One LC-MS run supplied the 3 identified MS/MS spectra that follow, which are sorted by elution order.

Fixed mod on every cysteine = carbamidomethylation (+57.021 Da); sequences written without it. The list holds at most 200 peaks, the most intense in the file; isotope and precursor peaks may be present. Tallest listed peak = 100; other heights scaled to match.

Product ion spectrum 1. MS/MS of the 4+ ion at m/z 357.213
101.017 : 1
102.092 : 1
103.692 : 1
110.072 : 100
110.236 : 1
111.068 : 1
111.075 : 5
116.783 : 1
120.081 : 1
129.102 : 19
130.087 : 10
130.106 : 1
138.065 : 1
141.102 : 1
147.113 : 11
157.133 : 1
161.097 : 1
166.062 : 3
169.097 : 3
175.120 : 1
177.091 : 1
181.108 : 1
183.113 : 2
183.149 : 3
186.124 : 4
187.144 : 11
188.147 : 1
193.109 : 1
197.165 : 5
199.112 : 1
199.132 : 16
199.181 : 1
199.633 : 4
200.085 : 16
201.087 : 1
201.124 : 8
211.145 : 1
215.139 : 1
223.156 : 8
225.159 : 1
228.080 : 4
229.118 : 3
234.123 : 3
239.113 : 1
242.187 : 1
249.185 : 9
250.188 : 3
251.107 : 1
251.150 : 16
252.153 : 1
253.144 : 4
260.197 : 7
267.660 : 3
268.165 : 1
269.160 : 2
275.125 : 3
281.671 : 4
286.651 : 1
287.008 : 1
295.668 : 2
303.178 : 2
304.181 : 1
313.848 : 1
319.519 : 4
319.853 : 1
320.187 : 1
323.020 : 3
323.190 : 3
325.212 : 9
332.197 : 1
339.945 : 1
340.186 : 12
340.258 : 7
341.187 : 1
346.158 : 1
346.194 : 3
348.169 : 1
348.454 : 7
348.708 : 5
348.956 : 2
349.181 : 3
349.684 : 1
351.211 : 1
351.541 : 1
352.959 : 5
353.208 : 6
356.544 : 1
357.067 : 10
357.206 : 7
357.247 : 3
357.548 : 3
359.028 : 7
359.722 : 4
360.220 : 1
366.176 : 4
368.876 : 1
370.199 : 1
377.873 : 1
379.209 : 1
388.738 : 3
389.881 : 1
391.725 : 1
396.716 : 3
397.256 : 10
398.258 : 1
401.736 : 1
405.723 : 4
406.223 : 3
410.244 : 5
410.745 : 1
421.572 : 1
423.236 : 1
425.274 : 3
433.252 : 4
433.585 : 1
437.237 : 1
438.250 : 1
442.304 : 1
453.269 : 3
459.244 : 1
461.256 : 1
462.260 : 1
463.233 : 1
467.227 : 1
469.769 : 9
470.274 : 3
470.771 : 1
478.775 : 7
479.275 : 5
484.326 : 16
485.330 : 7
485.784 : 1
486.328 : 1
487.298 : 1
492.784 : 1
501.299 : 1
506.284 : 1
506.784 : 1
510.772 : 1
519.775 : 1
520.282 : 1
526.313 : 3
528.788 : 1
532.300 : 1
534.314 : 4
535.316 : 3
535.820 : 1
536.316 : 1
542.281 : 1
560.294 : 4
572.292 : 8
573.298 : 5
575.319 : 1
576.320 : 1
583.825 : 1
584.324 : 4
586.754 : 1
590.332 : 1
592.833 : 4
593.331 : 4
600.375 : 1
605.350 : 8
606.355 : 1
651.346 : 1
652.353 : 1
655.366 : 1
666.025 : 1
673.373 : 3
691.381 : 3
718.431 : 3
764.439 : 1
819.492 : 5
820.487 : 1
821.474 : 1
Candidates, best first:
1. KLDIHTLAHHLK: almost certain, 99%
Cleavages seen: 10 of 11
Protein's organism: Homo sapiens
Order taken from the database: D3-I4
Fragment matches: 110.072 is imm. H, 111.075 is imm. H iso1, 129.102 is y1-H2O, 130.087 is y1-NH3, 130.106 is y1-H2O iso1, 147.113 is y1, 187.144 is int. TL-CO, 188.147 is int. TL-CO iso1, 199.132 is y3^2, 199.633 is y3^2 iso1, 201.124 is int. LD-CO, 215.139 is int. TL, 223.156 is int. IH-CO, 225.159 is b2-NH3, 229.118 is int. LD, 239.113 is int. HT, 242.187 is b2, 251.150 is int. IH, 252.153 is int. IH iso1, 260.197 is y2, 267.660 is y4^2, 268.165 is y4^2 iso1, 275.125 is int. HH, 295.668 is b5-NH3^2, 303.178 is y5^2, 319.519 is y8^3, 319.853 is y8^3 iso1, 320.187 is y8^3 iso2, 340.186 is b3-NH3, 341.187 is b3-NH3 iso1, 346.194 is b6-NH3^2, 351.211 is y6-NH3^2, 352.959 is p-NH3^4, 353.208 is p-NH3^4 iso1, 359.722 is y6^2, 360.220 is y6^2 iso1, 366.176 is int. DIH, 397.256 is y3, 398.258 is y3 iso1, 401.736 is y7-NH3^2, 410.244 is y7^2, 410.745 is y7^2 iso1, 423.236 is int. HTLA, 433.252 is y11^3, 433.585 is y11^3 iso1, 438.250 is b8-NH3^2, 453.269 is b4-NH3, 459.244 is int. LAHH, 467.227 is int. DIHT, 469.769 is y8-H2O^2, 470.274 is y8-H2O^2 iso1, 470.771 is y8-H2O^2 iso2, 478.775 is y8^2, 479.275 is y8^2 iso1, 506.284 is b9-H2O^2, 506.784 is b9-NH3^2, 526.313 is y9-H2O^2, 534.314 is y4, 535.316 is y4 iso1, 536.316 is y4 iso2, 575.319 is b10-NH3^2, 583.825 is b10^2, 584.324 is y10-NH3^2, 590.332 is b5-NH3, 592.833 is y10^2, 593.331 is y10^2 iso1, 605.350 is y5, 606.355 is y5 iso1, 691.381 is b6-NH3, 718.431 is y6, 819.492 is y7

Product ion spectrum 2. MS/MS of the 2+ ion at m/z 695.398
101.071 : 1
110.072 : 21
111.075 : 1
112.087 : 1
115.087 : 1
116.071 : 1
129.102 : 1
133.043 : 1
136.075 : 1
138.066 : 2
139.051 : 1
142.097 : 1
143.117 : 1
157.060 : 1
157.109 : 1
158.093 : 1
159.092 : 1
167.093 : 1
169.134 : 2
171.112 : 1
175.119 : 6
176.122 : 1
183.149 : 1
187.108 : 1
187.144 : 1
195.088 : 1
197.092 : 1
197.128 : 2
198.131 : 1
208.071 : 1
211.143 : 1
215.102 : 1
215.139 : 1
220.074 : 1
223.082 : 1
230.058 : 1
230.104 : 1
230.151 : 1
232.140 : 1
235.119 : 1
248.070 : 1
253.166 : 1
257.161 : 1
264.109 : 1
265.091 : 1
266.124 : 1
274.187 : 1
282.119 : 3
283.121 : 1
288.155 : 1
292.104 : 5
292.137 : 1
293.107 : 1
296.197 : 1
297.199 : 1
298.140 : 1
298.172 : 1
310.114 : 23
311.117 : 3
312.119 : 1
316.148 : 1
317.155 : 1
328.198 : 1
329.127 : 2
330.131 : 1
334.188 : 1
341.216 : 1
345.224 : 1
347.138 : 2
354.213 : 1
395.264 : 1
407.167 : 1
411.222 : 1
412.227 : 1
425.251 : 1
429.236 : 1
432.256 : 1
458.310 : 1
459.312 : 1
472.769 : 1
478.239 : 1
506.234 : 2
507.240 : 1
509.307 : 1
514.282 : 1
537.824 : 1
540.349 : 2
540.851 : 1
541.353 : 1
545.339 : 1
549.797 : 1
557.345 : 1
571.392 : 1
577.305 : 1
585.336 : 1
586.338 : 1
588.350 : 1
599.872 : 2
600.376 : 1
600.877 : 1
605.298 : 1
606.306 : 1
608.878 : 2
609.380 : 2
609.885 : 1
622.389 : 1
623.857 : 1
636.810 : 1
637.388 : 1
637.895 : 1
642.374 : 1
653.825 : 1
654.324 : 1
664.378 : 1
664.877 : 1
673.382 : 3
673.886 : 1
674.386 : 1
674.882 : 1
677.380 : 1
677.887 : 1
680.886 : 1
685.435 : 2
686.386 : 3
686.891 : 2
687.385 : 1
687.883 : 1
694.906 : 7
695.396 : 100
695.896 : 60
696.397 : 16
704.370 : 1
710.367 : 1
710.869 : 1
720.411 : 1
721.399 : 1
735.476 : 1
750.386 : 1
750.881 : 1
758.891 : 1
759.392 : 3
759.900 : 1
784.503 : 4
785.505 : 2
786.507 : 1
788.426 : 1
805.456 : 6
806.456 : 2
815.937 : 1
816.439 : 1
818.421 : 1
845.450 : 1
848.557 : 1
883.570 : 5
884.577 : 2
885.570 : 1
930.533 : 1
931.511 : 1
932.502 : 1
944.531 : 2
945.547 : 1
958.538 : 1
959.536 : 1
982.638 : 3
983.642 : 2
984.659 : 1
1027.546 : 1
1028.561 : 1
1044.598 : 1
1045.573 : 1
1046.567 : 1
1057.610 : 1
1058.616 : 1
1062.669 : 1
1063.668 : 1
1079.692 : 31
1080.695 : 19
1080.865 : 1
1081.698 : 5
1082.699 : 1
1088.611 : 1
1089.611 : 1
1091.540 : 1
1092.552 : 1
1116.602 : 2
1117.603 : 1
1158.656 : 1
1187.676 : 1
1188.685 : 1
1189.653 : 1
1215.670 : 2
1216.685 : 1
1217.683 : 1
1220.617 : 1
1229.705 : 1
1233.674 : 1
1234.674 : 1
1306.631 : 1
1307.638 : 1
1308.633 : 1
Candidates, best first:
1. DGHPVVVNILIGR with an M+1 precursor: highly likely, 90%
Cleavages seen: 12 of 12
Protein's organism: Homo sapiens
Order taken from the database: none
Fragment matches: 110.072 is imm. H, 111.075 is imm. H iso1, 112.087 is imm. R-NH3, 143.117 is int. IG-CO, 157.109 is y1-H2O, 158.093 is y1-NH3, 167.093 is int. GH-CO, 169.134 is int. PV-CO, 171.112 is int. IG, 175.119 is y1, 176.122 is y1 iso1, 195.088 is int. GH, 197.128 is int. PV, 198.131 is int. PV iso1, 232.140 is y2, 235.119 is int. HP, 282.119 is a3, 283.121 is a3 iso1, 292.104 is b3-H2O, 293.107 is b3-H2O iso1, 296.197 is int. PVV, 297.199 is int. PVV iso1, 310.114 is b3, 311.117 is b3 iso1, 312.119 is b3 iso2, 328.198 is y3-NH3, 334.188 is int. HPV, 341.216 is int. NIL, 345.224 is y3, 395.264 is int. PVVV, 407.167 is b4, 458.310 is y4, 459.312 is y4 iso1, 478.239 is a5, 506.234 is b5, 507.240 is b5 iso1, 509.307 is int. PVVVN, 514.282 is b10-NH3^2, 540.349 is y10^2, 540.851 is y10^2 iso1, 541.353 is y10^2 iso2, 571.392 is y5, 577.305 is a6, 605.298 is b6, 606.306 is b6 iso1, 608.878 is y11^2, 609.380 is y11^2 iso1, 609.885 is y11^2 iso2, 622.389 is int. PVVVNI, 637.388 is y12^2, 637.895 is y12^2 iso1, 685.435 is y6, 686.386 is p-NH3^2, 686.891 is p-NH3^2 iso1, 694.906 is p^2, 704.370 is b7, 784.503 is y7, 785.505 is y7 iso1, 786.507 is y7 iso2, 818.421 is b8, 883.570 is y8, 884.577 is y8 iso1, 982.638 is y9, 983.642 is y9 iso1, 1062.669 is y10-NH3, 1063.668 is y10-NH3 iso1, 1079.692 is y10, 1080.695 is y10 iso1, 1081.698 is y10 iso2, 1082.699 is y10 iso3

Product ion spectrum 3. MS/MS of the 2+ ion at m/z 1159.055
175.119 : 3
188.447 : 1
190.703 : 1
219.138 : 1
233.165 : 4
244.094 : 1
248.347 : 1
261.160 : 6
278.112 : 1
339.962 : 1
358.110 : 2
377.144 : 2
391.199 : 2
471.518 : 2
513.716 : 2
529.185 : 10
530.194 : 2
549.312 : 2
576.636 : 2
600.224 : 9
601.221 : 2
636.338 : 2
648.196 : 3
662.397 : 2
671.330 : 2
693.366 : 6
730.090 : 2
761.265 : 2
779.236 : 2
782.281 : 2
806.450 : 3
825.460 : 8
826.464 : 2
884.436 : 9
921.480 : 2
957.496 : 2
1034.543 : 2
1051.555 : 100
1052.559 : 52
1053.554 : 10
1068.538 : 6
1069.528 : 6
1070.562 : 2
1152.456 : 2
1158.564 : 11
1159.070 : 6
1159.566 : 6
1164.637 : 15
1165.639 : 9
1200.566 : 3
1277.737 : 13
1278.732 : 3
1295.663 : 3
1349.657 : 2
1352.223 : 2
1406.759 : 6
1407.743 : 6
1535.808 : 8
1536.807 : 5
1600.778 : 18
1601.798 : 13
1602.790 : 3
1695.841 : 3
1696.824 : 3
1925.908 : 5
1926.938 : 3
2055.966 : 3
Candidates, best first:
1. FIMDNCEELIPEYLNFIR with an M+1 precursor: highly likely, 90%
Cleavages seen: 11 of 17
Protein's organism: Homo sapiens
Order taken from the database: F1-I2, M3-N5, P11-E12, N15-I17
Fragment matches: 175.119 is y1, 233.165 is a2, 261.160 is b2, 391.199 is int. YLN, 549.312 is y4, 662.397 is y5, 825.460 is y6, 826.464 is y6 iso1, 1051.555 is y8, 1052.559 is y8 iso1, 1053.554 is y8 iso2, 1152.456 is b9, 1164.637 is y9, 1165.639 is y9 iso1, 1277.737 is y10, 1278.732 is y10 iso1, 1406.759 is y11, 1535.808 is y12, 1536.807 is y12 iso1, 1695.841 is y13, 2055.966 is y16
Likely co-fragmented peptide: QSSQDAVSSMNLFDLGGQYLR, charge 2, m/z 1158.55; its peaks: 693.366 is y6, 806.450 is y7, 921.480 is y8, 1068.538 is y9, 1295.663 is y11, 1600.778 is y14

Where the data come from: The sample derives from Homo sapiens. Experimental condition: run type: fraction series; strain: Hep3B; material: cells; health: hepatocellular carcinoma; method: Q Exactive, data-dependent LC-MS/MS; fraction: fraction 14. The method of fragmentation was HCD.